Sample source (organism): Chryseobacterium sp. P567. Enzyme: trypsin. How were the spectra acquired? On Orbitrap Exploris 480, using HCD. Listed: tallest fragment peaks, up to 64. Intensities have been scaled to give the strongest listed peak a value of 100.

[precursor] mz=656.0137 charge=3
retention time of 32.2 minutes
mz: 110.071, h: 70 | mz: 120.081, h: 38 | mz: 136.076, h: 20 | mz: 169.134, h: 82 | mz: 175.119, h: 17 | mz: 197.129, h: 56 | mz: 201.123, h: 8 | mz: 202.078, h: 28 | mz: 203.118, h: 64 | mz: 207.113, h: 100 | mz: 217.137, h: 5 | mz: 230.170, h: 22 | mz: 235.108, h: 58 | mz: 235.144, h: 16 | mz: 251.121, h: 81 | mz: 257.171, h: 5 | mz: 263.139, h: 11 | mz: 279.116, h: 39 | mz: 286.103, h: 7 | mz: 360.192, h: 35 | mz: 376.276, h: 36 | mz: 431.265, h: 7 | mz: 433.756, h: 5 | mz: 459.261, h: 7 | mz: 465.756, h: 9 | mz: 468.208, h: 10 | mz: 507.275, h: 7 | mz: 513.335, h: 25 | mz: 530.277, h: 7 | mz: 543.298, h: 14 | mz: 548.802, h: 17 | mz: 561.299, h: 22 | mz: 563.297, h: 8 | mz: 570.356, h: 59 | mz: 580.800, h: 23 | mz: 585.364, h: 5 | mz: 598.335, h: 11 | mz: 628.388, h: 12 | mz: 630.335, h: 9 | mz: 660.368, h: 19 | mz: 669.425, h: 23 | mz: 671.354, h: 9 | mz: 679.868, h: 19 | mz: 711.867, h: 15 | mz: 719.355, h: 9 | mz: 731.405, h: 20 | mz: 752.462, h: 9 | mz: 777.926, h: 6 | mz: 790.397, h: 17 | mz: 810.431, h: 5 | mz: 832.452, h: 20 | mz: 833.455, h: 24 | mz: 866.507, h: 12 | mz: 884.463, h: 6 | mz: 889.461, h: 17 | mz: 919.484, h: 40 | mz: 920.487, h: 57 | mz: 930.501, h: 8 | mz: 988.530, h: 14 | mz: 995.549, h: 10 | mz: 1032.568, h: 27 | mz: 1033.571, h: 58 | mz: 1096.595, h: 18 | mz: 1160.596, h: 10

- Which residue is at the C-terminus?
  Lysine, symbol K.

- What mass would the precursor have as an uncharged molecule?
  1965.019 Da [(m/z − 1.00728) × 3].

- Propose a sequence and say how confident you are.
  SFIPVYVTENM(+15.99)VGHK(+229.16) (almost certain, 99%)

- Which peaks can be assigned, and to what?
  {"y1": 376.276, "y2": 513.335, "y2^2+": 257.171, "y3": 570.356, "y4": 669.425, "y6": 930.501, "y6^2+": 465.756, "y7^2+": 530.277, "y8": 1160.596, "y8^2+": 580.800, "y9^2+": 630.335, "y10^2+": 711.867, "b2": 235.108, "y5-CH4SO": 752.462, "y6-CH4SO": 866.507, "y6-CH4SO^2+": 433.756, "y7-CH4SO": 995.549, "y8-CH4SO": 1096.595, "y8-CH4SO^2+": 548.802, "y9-CH4SO^2+": 598.335, "y10-CH4SO^2+": 679.868, "a2": 207.113, "PVY internal": 360.192, "PVYV internal": 459.261, "Imm-H": 110.071, "Imm-F": 120.081, "Imm-Y": 136.076, "whole tag": 230.170}

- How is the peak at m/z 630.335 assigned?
  The ion observed at m/z 630.335 is y9^2+. It represents the last 9 residues (VTENMVGHK), charge 2+.

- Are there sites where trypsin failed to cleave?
  None.

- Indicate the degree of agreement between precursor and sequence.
  Using the theoretical m/z of 656.0150, one obtains an error of -2.0 ppm.

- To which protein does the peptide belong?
  Small ribosomal subunit protein uS19 (rpsS, A0A0N0IVC5, Chryseobacterium indologenes), residues 56 to 70.